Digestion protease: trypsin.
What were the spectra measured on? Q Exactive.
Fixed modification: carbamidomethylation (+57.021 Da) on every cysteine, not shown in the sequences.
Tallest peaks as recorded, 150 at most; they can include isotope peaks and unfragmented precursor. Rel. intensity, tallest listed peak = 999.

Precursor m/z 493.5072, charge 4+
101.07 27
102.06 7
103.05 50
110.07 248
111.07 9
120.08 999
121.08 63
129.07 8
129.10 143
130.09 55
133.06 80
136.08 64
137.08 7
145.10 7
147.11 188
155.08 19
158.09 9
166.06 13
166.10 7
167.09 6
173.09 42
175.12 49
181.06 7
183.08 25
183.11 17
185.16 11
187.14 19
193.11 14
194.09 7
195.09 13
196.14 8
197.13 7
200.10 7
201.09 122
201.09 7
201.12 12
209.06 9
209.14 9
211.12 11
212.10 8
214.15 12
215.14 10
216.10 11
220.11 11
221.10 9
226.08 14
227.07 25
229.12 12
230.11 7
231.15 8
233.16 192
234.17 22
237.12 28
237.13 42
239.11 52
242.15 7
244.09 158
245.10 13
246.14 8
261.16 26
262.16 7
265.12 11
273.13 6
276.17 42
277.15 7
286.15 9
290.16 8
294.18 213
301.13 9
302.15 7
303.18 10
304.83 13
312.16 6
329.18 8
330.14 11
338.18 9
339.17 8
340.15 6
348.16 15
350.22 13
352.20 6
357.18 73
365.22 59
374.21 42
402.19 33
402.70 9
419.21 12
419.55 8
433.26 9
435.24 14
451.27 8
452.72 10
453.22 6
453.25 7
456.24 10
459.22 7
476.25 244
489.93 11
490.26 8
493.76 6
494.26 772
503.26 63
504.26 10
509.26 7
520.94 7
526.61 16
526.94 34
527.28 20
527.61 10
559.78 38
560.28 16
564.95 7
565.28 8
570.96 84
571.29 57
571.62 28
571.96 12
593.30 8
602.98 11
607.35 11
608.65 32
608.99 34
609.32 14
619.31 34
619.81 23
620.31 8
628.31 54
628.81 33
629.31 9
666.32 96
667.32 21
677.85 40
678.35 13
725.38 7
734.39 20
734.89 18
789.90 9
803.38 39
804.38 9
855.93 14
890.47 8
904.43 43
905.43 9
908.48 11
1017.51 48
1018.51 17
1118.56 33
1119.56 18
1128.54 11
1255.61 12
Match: FLDQLVHTLTHYEAQR
Certainty: 99%
PTMs: none
Elemental formula: C89H135N25O26
Precursor mass error: -0.7 ppm
Bond coverage: 14 of 15
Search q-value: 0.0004
Precursor neutral mass: 1970.000 Da
Order not fixed by the main ion series: D3-Q4
Fragment ions: 175.12: y1; 303.18: y2; 374.21: y3; 503.26: y4; 666.32: y5; 803.38: y6; 402.19: y6^2; 904.43: y7; 452.72: y7^2; 302.15: y7^3; 1017.51: y8; 509.26: y8^2; 1118.56: y9; 559.78: y9^2; 1255.61: y10; 628.31: y10^2; 419.21: y10^3; 677.85: y11^2; 734.39: y12^2; 489.93: y12^3; 855.93: y14^2; 570.96: y14^3; 608.65: y15^3; 261.16: b2; 158.09: y1-17; 286.15: y2-17; 619.31: y10-18^2; 725.38: y12-18^2; 789.90: y13-17^2; 233.16: a2; 173.09: int(EA-28); 183.08: int(EA-18); 187.14: int(TL-28); 197.13: int(TL-18); 200.10: int(AQ); 201.09: int(EA); 201.12: int(LD-28); 209.14: int(VH-28); 211.12: int(HT-28); 214.15: int(QL-28); 215.14: int(TL); 216.10: int(DQ-28); 221.10: int(HT-18); 229.12: int(LD); 237.13: int(VH); 239.11: int(HT); 242.15: int(QL); 244.09: int(DQ); 273.13: int(HY-28); 301.13: int(HY); 338.18: int(VHT); 350.22: int(LVH); 352.20: int(HTL); 357.18: int(LDQ); 451.27: int(LVHT); 453.25: int(HTLT); 456.24: int(DQLV); 101.07: imm. Q; 102.06: imm. E; 110.07: imm. H; 120.08: imm. F; 136.08: imm. Y; 111.07: imm. H iso1; 121.08: imm. F iso1; 137.08: imm. Y iso1; 234.17: a2 iso1; 245.10: int(DQ) iso1; 262.16: b2 iso1; 402.70: y6^2 iso1; 419.55: y10^3 iso1; 453.22: y7^2 iso1; 490.26: y12^3 iso1; 504.26: y4 iso1; 560.28: y9^2 iso1; 571.29: y14^3 iso1; 571.62: y14^3 iso2; 571.96: y14^3 iso3; 608.99: y15^3 iso1; 609.32: y15^3 iso2; 619.81: y10-18^2 iso1; 620.31: y10-18^2 iso2; 628.81: y10^2 iso1; 629.31: y10^2 iso2; 667.32: y5 iso1; 678.35: y11^2 iso1; 734.89: y12^2 iso1; 804.38: y6 iso1; 905.43: y7 iso1; 1018.51: y8 iso1; 1119.56: y9 iso1